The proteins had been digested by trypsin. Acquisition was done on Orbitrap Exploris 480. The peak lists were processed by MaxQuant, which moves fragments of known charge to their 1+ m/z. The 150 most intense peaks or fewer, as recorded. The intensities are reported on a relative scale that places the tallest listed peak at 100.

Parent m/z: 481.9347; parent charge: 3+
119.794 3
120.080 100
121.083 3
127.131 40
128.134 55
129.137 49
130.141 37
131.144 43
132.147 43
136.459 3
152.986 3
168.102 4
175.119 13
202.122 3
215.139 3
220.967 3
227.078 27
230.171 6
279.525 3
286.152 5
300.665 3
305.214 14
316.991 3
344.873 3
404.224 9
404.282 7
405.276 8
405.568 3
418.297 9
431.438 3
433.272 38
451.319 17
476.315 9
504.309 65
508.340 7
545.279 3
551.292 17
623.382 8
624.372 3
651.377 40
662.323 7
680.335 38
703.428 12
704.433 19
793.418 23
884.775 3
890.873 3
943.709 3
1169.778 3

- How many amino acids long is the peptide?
  Length: 9 residues.

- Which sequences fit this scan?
  1. [+304.2071]-QAFIEFTQR: 99%

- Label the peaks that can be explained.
  immonium F (120.080); immonium F 13C (121.083); reporter ion (127.131); reporter ion (128.134); reporter ion (129.137); reporter ion (130.141); reporter ion (131.144); reporter ion (132.147); y1 (175.119); y2-NH3 (286.152); whole tag (305.214); y3 (404.224); a1 (405.276); b1 (433.272); a2 (476.315); b2 (504.309); y4 (551.292); a3 (623.382); b3 (651.377); y5-H2O (662.323); y5 (680.335); y6 (793.418)